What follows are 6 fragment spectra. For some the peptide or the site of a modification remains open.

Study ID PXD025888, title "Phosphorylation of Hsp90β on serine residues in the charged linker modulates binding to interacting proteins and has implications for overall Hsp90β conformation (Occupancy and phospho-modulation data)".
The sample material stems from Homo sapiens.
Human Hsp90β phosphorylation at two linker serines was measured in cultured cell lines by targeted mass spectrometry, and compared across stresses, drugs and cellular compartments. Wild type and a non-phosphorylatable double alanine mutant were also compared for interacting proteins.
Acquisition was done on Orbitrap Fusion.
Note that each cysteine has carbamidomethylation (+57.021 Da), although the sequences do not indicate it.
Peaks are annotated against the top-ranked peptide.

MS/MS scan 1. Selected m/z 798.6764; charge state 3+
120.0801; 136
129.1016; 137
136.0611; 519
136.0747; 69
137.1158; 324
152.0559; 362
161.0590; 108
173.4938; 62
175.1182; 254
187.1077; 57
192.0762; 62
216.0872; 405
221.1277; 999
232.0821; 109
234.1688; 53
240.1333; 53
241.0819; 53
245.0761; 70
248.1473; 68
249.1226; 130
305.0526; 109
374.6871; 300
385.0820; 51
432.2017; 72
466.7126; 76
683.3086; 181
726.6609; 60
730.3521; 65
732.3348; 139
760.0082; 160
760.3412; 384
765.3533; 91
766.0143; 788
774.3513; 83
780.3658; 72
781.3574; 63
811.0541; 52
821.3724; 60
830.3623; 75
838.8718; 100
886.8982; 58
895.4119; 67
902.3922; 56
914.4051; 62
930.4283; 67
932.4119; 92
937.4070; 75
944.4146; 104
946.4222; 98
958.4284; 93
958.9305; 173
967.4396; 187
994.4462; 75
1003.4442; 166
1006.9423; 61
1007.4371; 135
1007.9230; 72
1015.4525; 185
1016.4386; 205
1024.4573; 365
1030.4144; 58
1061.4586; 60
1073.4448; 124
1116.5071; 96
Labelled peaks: none
Candidate: not identified

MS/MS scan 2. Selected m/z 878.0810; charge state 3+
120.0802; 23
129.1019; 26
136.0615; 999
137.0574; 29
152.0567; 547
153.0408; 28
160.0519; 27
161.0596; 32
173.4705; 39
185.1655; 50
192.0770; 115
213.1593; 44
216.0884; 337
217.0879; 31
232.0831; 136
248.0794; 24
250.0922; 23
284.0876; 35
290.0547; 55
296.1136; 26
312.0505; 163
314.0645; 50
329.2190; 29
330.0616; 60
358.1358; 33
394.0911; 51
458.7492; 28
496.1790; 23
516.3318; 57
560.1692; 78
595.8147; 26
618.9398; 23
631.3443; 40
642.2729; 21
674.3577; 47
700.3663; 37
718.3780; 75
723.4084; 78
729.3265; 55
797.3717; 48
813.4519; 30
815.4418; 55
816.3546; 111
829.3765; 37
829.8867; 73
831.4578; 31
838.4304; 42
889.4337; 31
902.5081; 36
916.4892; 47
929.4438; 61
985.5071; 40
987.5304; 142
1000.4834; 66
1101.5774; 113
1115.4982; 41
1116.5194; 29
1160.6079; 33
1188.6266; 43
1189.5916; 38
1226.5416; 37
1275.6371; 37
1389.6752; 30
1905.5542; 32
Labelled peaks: imm F 120.0802, y(1)-H2O 129.1019, a(2) 185.1655, b(2) 213.1593, y(3)-H3PO4 329.2190, int(NQD) 358.1358, b(8)++ 458.7492, int(NTS(ph)L) 496.1790, b(4) 516.3318, y(6)-H3PO4 631.3443, y(5) 642.2729, y(7)-H3PO4 718.3780, y(6) 729.3265, b(7) 815.4418, y(7) 816.3546, y(8)-H3PO4 831.4578, y(9)-H3PO4 902.5081, b(8) 916.4892, y(8) 929.4438, b(9) 987.5304, y(9) 1000.4834, b(10) 1101.5774, y(10) 1115.4982, y(10) M+1 1116.5194, a(11) 1160.6079, b(11) 1188.6266, y(11)-NH3 1226.5416, b(12) 1275.6371, b(13) 1389.6752
Candidate: VLFRPSDTANSSNQDALSSNTS(ph)LK
Posterior probability: 75%
Next best: VLFRPSDTANSSNQDALSS(ph)NTSLK (10%); VLFRPSDTANSSNQDALSSNT(ph)SLK (10%)

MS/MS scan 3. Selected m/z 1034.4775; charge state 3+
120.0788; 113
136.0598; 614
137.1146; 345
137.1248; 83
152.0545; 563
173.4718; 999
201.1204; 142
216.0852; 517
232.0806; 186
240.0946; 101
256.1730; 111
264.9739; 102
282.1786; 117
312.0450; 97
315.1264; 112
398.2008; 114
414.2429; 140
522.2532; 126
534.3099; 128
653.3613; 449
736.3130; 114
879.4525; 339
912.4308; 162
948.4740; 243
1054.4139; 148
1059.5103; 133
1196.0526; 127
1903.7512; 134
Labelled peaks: none
Candidate: no confident match

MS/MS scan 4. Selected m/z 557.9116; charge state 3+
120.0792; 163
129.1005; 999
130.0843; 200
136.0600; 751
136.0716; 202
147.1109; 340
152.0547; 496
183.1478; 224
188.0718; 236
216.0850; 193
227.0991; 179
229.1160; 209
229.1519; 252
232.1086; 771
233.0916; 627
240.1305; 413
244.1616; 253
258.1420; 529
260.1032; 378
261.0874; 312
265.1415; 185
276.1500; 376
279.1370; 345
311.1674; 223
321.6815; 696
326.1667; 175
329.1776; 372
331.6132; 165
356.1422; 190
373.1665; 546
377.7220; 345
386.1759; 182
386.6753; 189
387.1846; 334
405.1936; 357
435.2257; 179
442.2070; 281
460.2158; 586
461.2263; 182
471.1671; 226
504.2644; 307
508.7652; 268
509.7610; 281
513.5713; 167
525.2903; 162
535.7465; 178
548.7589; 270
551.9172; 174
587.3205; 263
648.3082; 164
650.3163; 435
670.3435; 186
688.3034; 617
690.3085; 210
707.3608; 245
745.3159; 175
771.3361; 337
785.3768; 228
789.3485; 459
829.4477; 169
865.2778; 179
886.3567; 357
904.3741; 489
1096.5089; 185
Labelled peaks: y(1)-H2O 129.1005, y(1)-NH3 130.0843, y(1) 147.1109, a(2) 233.0916, y(2)-H2O 258.1420, b(2) 261.0874, y(2) 276.1500, b(5)++ 279.1370, int(EKA-H2O) 311.1674, int(PID) 326.1667, int(EKA) 329.1776, y(3)-H2O 387.1846, y(3) 405.1936, b(4)-H2O 442.2070, b(4) 460.2158, b(4) M+1 461.2263, y(4) 504.2644, b(6) 670.3435, y(6)-H3PO4 688.3034, b(7) 785.3768, y(7)-H3PO4 789.3485, y(8)-H3PO4 904.3741
Candidate: MEKAPIDTS(ph)DVEEK
Posterior probability: 95%
Chemical formula: C66H111N16O30PS | Precursor error: +1.2 ppm | Intensity explained: 42% | Bond coverage: 9 of 13

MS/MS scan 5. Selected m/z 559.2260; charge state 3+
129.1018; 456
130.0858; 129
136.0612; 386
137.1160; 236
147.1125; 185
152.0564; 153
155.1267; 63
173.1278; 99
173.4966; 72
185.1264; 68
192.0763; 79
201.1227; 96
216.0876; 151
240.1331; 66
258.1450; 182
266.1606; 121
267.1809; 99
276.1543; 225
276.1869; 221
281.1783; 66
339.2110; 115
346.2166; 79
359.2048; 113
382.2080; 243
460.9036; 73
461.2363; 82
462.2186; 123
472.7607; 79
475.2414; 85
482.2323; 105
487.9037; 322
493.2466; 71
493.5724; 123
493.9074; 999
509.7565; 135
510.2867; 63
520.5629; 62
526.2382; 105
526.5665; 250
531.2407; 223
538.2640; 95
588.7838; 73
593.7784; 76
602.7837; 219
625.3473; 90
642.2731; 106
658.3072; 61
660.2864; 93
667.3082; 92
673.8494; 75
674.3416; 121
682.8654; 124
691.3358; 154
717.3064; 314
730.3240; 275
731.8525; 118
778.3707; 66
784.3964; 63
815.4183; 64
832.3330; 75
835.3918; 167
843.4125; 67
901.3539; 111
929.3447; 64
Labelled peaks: y(1)-H2O 129.1018, y(1)-NH3 130.0858, y(1) 147.1125, y(2)-H2O 258.1450, b(2) 266.1606, y(2) 276.1543, b(5)-H3PO4++ 281.1783, b(7)-H3PO4++ 382.2080, y(4) 462.2186, b(9)-H3PO4++ 475.2414, prec-H3PO4+++ 526.5665, y(5)-H3PO4 531.2407, y(6)-H3PO4 660.2864, y(7)-H3PO4 717.3064, y(8)-H3PO4 832.3330, b(8)-NH3 901.3539
Candidate: HKLT(ph)VSDGES(ph)GEEK
Posterior probability: 55%
Next best: HKLTVS(ph)DGES(ph)GEEK (45%)

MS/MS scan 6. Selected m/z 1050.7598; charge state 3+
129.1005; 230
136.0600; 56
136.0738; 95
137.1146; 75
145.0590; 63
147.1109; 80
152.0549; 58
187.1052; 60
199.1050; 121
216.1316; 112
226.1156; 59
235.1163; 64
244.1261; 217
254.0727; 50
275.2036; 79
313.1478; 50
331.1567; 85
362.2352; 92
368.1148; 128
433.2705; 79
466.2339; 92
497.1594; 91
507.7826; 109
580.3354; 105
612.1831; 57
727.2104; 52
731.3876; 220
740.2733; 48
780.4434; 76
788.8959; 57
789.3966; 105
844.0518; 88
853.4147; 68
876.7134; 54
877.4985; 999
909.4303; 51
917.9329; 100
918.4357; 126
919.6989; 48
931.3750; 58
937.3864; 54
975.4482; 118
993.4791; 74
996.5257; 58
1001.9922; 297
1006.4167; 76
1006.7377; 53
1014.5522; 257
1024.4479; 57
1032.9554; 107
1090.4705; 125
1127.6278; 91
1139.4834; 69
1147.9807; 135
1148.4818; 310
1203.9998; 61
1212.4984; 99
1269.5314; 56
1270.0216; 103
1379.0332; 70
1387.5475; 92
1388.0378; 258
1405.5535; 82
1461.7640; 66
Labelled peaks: y(1)-H2O 129.1005, imm Y 136.0738, b(2) 145.0590, y(1) 147.1109, int(VS) 187.1052, a(3) 216.1316, b(3)-H2O 226.1156, int(HP) 235.1163, b(3) 244.1261, y(2) 275.2036, b(4)-H2O 313.1478, b(4) 331.1567, y(3) 362.2352, y(4) 433.2705, y(9)++ 507.7826, y(5) 580.3354, b(7) 727.2104, y(13)++ 731.3876, y(7) 780.4434, y(14)++ 788.8959, y(14)++ M+1 789.3966, y(15)++ 853.4147, y(8) 877.4985, y(16)-NH3++ 909.4303, y(16)++ 917.9329, y(16)++ M+1 918.4357, y(17)++ 975.4482, y(9)-H2O 996.5257, y(9) 1014.5522, y(18)-NH3++ 1024.4479, y(18)++ 1032.9554, y(19)++ 1090.4705, y(10) 1127.6278, y(20)-NH3++ 1139.4834, y(20)++ 1147.9807, y(20)++ M+1 1148.4818, y(21)-NH3++ 1203.9998, y(21)++ 1212.4984, y(22)++ 1269.5314, y(22)++ M+1 1270.0216, y(13) 1461.7640
Candidate: SGVSS(ph)DNEDDDDEEDGNYLHPSLFASKK
Posterior probability: 55%
Next best: SGVS(ph)SDNEDDDDEEDGNYLHPSLFASKK (40%)